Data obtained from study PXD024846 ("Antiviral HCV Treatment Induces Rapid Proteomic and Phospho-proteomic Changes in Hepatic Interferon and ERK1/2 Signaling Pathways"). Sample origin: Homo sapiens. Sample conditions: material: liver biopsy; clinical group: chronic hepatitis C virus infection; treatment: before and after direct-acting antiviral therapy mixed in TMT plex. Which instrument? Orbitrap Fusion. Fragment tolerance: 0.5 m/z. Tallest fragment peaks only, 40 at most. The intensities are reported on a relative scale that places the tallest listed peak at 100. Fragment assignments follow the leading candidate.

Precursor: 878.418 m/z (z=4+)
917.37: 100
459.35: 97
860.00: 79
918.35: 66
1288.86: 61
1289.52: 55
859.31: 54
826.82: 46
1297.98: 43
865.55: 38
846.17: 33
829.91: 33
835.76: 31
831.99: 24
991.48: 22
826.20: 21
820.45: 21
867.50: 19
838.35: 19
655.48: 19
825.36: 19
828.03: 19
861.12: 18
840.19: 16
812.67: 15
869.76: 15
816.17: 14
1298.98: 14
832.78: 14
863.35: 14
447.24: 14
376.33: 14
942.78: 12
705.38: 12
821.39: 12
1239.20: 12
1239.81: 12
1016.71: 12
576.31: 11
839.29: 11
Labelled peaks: no ion series assigned
Peptide: none found
Neutral mass: 3509.643 Da